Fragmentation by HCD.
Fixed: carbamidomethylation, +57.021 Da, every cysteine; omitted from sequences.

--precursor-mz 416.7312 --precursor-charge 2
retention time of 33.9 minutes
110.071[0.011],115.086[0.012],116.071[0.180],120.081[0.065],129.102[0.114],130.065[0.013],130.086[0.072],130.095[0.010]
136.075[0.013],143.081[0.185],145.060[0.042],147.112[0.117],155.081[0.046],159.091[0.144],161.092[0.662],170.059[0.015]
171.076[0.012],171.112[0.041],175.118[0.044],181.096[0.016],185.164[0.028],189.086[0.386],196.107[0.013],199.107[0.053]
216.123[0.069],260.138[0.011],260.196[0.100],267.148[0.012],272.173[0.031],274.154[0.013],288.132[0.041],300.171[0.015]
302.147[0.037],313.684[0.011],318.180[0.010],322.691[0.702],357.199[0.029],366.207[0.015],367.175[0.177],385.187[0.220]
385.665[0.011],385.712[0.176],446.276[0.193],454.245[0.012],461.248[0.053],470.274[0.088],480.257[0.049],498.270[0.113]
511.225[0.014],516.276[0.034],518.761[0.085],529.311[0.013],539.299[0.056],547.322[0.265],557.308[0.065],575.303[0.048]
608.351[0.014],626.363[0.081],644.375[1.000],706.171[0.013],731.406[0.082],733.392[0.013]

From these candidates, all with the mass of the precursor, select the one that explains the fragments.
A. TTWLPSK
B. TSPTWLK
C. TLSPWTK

(B)
Matched b and y ions per candidate: 3 for A, 9 for B and 3 for C.

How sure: very high
Matched peaks: 129.102 y1-H2O, 130.086 y1-NH3, 147.112 y1, 159.091 imm(W), 161.092 a2, 171.076 b2-H2O, 171.112 internal-PT-CO, 181.096 internal-PT-H2O, 189.086 b2, 199.107 internal-PT, 260.138 internal-TW-CO, 260.196 y2, 272.173 internal-WL-CO, 288.132 internal-TW, 300.171 internal-WL, 313.684 y5-H2O 2+, 322.691 y5 2+, 357.199 y6-H2O 2+, 366.207 y6 2+, 367.175 internal-PTW-H2O, 385.187 internal-PTW, 446.276 y3, 498.270 internal-PTWL, 529.311 y4-H2O, 547.322 y4, 626.363 y5-H2O, 644.375 y5, 731.406 y6